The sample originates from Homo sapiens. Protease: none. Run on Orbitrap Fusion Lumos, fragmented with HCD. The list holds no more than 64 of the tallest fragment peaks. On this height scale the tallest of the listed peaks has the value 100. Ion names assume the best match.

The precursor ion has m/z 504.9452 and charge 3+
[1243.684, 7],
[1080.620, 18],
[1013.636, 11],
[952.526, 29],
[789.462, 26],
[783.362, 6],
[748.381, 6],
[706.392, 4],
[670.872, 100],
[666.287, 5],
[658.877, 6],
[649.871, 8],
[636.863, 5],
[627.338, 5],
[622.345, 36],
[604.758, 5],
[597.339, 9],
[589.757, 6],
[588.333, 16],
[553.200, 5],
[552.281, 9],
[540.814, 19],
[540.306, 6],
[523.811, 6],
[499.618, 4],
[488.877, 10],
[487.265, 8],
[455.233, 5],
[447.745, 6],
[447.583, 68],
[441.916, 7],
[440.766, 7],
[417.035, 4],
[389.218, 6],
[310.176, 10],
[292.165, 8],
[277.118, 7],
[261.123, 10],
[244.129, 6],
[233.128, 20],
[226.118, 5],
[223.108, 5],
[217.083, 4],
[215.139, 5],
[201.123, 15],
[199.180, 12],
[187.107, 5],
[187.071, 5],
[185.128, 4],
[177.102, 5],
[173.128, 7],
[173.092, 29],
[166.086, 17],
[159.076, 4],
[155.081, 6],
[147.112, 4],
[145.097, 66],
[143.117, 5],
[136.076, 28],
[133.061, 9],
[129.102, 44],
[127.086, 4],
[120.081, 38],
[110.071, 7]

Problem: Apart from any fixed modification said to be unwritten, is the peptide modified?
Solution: Modifications to report: none.

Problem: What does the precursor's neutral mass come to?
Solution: It is 1511.814 Da, since (m/z − 1.00728) × 3 gives that value.

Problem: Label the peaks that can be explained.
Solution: 166.09 is y1 | 789.46 is y6 | 952.53 is y7 | 1080.62 is y8 | 540.81 is y8^2 | 1243.68 is y9 | 622.35 is y9^2 | 670.87 is y10^2 | 447.58 is y10^3 | 706.39 is y11^2 | 173.09 is b2 | 277.12 is y2-H2O | 155.08 is b2-H2O | 145.10 is a2 | 233.13 is internal PY-CO | 261.12 is internal PY | 292.17 is internal YK | 389.22 is internal PYK | 552.28 is internal PYKY | 120.08 is immonium F | 136.08 is immonium Y

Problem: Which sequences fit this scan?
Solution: TAPYKYPRKIEF
Confidence in the match: very high
Other contenders: none in contention